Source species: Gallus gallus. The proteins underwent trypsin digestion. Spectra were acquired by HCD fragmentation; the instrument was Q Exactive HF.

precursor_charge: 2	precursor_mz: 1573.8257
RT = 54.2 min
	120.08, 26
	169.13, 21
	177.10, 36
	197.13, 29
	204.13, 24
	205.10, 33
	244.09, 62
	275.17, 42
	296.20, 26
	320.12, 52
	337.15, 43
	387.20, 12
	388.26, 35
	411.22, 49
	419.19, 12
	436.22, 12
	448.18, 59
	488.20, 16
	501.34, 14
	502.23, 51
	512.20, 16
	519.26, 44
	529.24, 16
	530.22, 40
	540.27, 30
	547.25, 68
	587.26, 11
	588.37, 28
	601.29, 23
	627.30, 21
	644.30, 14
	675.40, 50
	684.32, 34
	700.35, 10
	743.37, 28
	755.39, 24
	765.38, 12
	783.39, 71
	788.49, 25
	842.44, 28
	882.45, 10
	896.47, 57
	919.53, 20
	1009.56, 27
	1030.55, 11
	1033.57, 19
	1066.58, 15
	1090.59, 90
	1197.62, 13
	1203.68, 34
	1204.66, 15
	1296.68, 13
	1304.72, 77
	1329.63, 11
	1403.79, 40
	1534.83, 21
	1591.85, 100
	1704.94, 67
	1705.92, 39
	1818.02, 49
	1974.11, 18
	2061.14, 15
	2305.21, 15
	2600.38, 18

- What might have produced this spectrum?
  1. GFDQVPVVDESGVILGMVTLGNMLSSLLAGK (99%)

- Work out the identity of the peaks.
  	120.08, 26 [F immonium]
	169.13, 21 [internal VP-CO]
	177.10, 36 [a2]
	197.13, 29 [internal VP]
	204.13, 24 [y2]
	205.10, 33 [b2]
	244.09, 62 [internal DQ]
	275.17, 42 [y3]
	296.20, 26 [internal VPV]
	320.12, 52 [b3]
	337.15, 43 [?]
	387.20, 12 [?]
	388.26, 35 [y4]
	411.22, 49 [internal PVVD]
	419.19, 12 [internal MLSS]
	436.22, 12 [?]
	448.18, 59 [b4]
	488.20, 16 [?]
	501.34, 14 [y5]
	502.23, 51 [?]
	512.20, 16 [?]
	519.26, 44 [a5]
	529.24, 16 [b5-H2O]
	530.22, 40 [b5-NH3]
	540.27, 30 [internal PVVDE]
	547.25, 68 [b5]
	587.26, 11 [?]
	588.37, 28 [y6]
	601.29, 23 [?]
	627.30, 21 [internal PVVDES]
	644.30, 14 [b6]
	675.40, 50 [y7]
	684.32, 34 [?]
	700.35, 10 [?]
	743.37, 28 [b7]
	755.39, 24 [?]
	765.38, 12 [?]
	783.39, 71 [?]
	788.49, 25 [y8]
	842.44, 28 [b8]
	882.45, 10 [?]
	896.47, 57 [?]
	919.53, 20 [y9]
	1009.56, 27 [?]
	1030.55, 11 [?]
	1033.57, 19 [y10]
	1066.58, 15 [?]
	1090.59, 90 [y11]
	1197.62, 13 [?]
	1203.68, 34 [y12]
	1204.66, 15 [?]
	1296.68, 13 [?]
	1304.72, 77 [y13]
	1329.63, 11 [b13]
	1403.79, 40 [y14]
	1534.83, 21 [y15]
	1591.85, 100 [y16]
	1704.94, 67 [y17]
	1705.92, 39 [?]
	1818.02, 49 [y18]
	1974.11, 18 [y20]
	2061.14, 15 [y21]
	2305.21, 15 [y23]
	2600.38, 18 [?]

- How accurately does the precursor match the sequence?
  A theoretical m/z of 1573.8274 puts the error at -1.1 ppm.

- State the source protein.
  Cystathionine beta-synthase (CBS, A0A8V0Y6C9), residues 469 to 499.

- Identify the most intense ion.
  It is y16 at m/z 1591.85: the last 16 residues (GMVTLGNMLSSLLAGK), charge 1+.